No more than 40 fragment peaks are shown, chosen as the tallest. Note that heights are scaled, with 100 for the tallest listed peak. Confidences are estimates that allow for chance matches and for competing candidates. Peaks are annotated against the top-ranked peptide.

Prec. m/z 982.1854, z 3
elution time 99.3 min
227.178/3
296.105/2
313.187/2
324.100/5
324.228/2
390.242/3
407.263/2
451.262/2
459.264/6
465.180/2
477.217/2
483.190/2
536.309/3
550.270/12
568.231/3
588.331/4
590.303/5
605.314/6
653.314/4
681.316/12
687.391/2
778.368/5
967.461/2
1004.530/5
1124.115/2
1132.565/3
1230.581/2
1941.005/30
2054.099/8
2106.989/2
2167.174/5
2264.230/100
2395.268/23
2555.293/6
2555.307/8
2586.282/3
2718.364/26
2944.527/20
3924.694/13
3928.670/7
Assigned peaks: 451.26 y_3+, 588.33 y_4+, 687.39 y_5+, 1941.01 y_16+, 2054.10 y_17+, 2167.17 y_18+, 2264.23 y_19+, 2395.27 y_20+, 2555.29 y_21+, 2718.36 y_22+, 227.18 b_2+, 390.24 b_3+, 550.27 b_4+, 681.32 b_5+, 778.37 b_6+, 1004.53 b_8+, 1124.12 y_19-NH3++, 653.31 a_5+, 2944.53 precursor+, 296.11 internal-YC[+57.0215]-CO, 324.10 internal-YC[+57.0215], 324.23 internal-PLI, 536.31 internal-PLIPD
Suggested sequence: LIYC[+57.0215]MPLIPDILETLENTQVHYIR, probability 90%
Modifications: carbamidomethylation on C4
Formula: C134H214N32O38S2
Monoisotopic mass: 2943.5238 Da
Error: +3.6 ppm
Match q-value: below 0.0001
Precursor neutral mass: 2943.534 Da
Stretches of unproven order: P9-Q19, Y22-R24

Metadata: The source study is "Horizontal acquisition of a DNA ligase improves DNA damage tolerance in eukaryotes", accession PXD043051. Species sampled: Adineta vaga. Sample conditions: material: whole animal soluble protein extract. Protease used: trypsin. Analysis was carried out on timsTOF Pro.